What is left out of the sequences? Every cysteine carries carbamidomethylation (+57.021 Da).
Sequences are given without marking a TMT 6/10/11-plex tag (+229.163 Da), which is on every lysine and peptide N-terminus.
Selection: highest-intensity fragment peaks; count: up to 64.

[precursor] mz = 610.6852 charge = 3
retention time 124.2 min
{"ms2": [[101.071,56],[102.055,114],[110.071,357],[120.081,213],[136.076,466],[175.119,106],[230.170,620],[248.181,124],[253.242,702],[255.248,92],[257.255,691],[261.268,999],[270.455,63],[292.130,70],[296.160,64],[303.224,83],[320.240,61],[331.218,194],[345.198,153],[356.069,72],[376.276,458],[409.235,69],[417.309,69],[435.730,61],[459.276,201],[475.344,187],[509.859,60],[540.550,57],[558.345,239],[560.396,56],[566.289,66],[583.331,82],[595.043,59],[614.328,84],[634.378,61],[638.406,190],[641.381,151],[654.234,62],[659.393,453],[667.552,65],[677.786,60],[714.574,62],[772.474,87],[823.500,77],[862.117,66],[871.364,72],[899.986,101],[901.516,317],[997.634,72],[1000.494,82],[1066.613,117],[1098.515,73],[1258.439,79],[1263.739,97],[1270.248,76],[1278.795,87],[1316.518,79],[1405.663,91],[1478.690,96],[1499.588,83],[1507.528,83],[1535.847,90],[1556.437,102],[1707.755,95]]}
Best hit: TQVTIEYQYVK 99%
Modified residues: only the fixed ones | Formula: C79[13C]8H138N16[15N]2O24 | Error: -0.2 ppm | Intensity explained: 37% | Cleavages seen: 9 of 10 | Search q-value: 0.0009 | Protein match: S-adenosylmethionine synthase (MGAL_10B001377, A0A8B6BFG4) | Protein positions: 198-208 | Organism: Mytilus galloprovincialis | Order not shown by the fragments: Y7-Q8
Identified fragments: 101.071 imm(Q), 102.055 imm(E), 136.076 imm(Y), 230.170 whole tag, 303.224 a1, 331.218 b1, 376.276 y1, 459.276 b2, 475.344 y2, 558.345 b3, 638.406 y3, 641.381 b4-H2O, 659.393 b4, 772.474 b5, 901.516 b6

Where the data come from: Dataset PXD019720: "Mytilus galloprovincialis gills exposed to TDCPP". The specimen is from Mytilus galloprovincialis. Conditions of this sample: run type: fraction series; material: gills; mixed conditions: control, solvent control (acetone) and TDCPP 10 µg/L at 7 and 28 days; extract: high pH reversed-phase peptide fraction; fraction: fraction 5. Peptides were produced with trypsin as the protease. The experiment used LTQ Orbitrap Elite as its mass spectrometer.